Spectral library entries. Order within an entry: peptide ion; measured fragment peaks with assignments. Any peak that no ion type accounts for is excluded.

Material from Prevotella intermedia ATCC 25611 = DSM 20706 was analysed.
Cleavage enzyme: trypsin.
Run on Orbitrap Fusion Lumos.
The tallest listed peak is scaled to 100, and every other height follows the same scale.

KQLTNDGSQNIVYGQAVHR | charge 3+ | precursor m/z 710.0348
- 110.07 <4> [imm H]
- 136.08 <10> [imm Y]
- 175.12 <9> [y1]
- 239.15 <5> [b2-H2O]
- 243.11 <6> [int. QN]
- 312.18 <9> [y2]
- 415.72 <11> [y7^2]
- 477.73 <5> [b9-H2O^2]
- 482.29 <7> [y4]
- 535.25 <8> [b10-NH3^2]
- 543.76 <31> [b10^2]
- 591.80 <6> [b11-NH3^2]
- 600.31 <11> [b11^2]
- 610.34 <7> [y5]
- 667.36 <52> [y6]
- 700.37 <8> [b6]
- 830.43 <100> [y7]
- 844.42 <7> [b8]
- 929.49 <73> [y8]
- 972.47 <12> [b9]
- 1069.49 <6> [b10-NH3]
- 1086.52 <37> [b10]
- 1156.62 <10> [y10]
- 1199.60 <16> [b11]
Assignment confidence: confident, 99%

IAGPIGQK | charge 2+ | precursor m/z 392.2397
- 84.08 <2> [imm K-NH3]
- 86.10 <100> [imm L/I]
- 127.09 <5> [int. GP-CO]
- 129.10 <6> [y1-H2O]
- 130.09 <2> [y1-NH3]
- 147.11 <6> [y1]
- 155.08 <7> [int. GP]
- 157.13 <35> [a2]
- 183.15 <6> [int. PI-CO]
- 185.13 <16> [b2]
- 186.09 <3> [int. GQ]
- 211.14 <2> [int. PI]
- 226.12 <4> [int. AGP]
- 242.15 <2> [b3]
- 257.16 <3> [y2-H2O]
- 258.15 <5> [y2-NH3]
- 268.17 <3> [int. GPI]
- 271.67 <5> [y5^2]
- 275.17 <4> [y2]
- 300.18 <1> [y6^2]
- 311.21 <5> [a4]
- 315.17 <3> [y3-NH3]
- 325.19 <2> [int. GPIG]
- 332.19 <29> [y3]
- 339.20 <2> [b4]
- 396.22 <5> [int. PIGQ]
- 445.28 <6> [y4]
- 542.33 <12> [y5]
- 582.33 <2> [y6-NH3]
- 599.35 <37> [y6]
- 653.36 <2> [y7-NH3]
- 670.39 <40> [y7]
Assignment confidence: confident, 99%

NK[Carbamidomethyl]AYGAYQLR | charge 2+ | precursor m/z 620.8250
- 136.08 <2> [imm Y]
- 175.12 <8> [y1]
- 282.16 <1> [b2-H2O]
- 283.14 <21> [b2-NH3]
- 288.20 <2> [y2]
- 292.13 <2> [int. YQ]
- 300.17 <12> [b2]
- 353.19 <3> [b3-H2O]
- 354.18 <8> [b3-NH3]
- 363.17 <1> [int. AYQ]
- 371.20 <23> [b3]
- 399.24 <1> [y3-NH3]
- 416.26 <3> [y3]
- 506.27 <2> [a4]
- 517.24 <2> [b4-NH3]
- 534.27 <3> [b4]
- 563.80 <16> [y9^2]
- 579.32 <7> [y4]
- 612.31 <10> [prec-NH3^2]
- 650.36 <6> [y5]
- 662.33 <1> [b6]
- 707.38 <43> [y6]
- 853.42 <2> [y7-NH3]
- 870.45 <89> [y7]
- 924.46 <2> [y8-NH3]
- 941.48 <100> [y8]
Assignment confidence: probable, 90%

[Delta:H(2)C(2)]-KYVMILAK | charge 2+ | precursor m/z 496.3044
- 84.08 <36> [imm K-NH3]
- 86.10 <77> [imm L/I]
- 101.11 <6> [imm K]
- 127.12 <38> [a1]
- 129.10 <63> [y1-H2O]
- 130.09 <54> [y1-NH3]
- 136.08 <24> [imm Y]
- 147.11 <92> [y1]
- 155.12 <44> [b1]
- 200.14 <17> [y2-H2O]
- 218.15 <75> [y2]
- 231.12 <9> [int. VM]
- 245.13 <10> [int. MI]
- 263.14 <5> [int. YV]
- 301.15 <6> [b2-NH3]
- 318.18 <9> [b2]
- 331.23 <23> [y3]
- 344.20 <9> [int. VMI]
- 358.22 <4> [int. MIL]
- 394.18 <10> [int. YVM]
- 400.22 <9> [b3-NH3]
- 417.25 <7> [b3]
- 444.32 <5> [y4]
- 457.28 <5> [int. VMIL]
- 487.79 <100> [prec-NH3^2]
- 507.27 <6> [int. YVMI]
- 520.29 <5> [a4]
- 531.26 <44> [b4-NH3]
- 548.29 <32> [b4]
- 575.36 <9> [y5]
- 633.38 <16> [a5]
- 644.35 <49> [b5-NH3]
- 661.37 <72> [b5]
- 674.43 <35> [y6]
- 757.43 <19> [b6-NH3]
- 774.46 <27> [b6]
- 837.49 <34> [y7]
- 845.49 <8> [b7]
Assignment confidence: probable, 90%

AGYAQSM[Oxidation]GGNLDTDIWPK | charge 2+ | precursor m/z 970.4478
- 129.10 <18> [y1-H2O]
- 130.09 <7> [y1-NH3]
- 136.08 <57> [imm Y]
- 147.11 <18> [y1]
- 159.09 <17> [imm W]
- 198.09 <8> [int. QS-H2O]
- 200.10 <11> [int. AQ]
- 216.10 <10> [int. QS]
- 226.16 <14> [y2-H2O]
- 244.17 <100> [y2]
- 292.13 <46> [b3]
- 335.17 <13> [a4]
- 363.17 <27> [b4]
- 430.25 <52> [y3]
- 491.23 <7> [b5]
- 543.33 <18> [y4]
- 658.35 <13> [y5]
- 759.40 <22> [y6]
- 874.43 <11> [y7]
- 1215.60 <28> [y11]
- 1385.67 <18> [y13-CH4SO]
- 1449.67 <20> [y13]
Assignment confidence: confident, 99%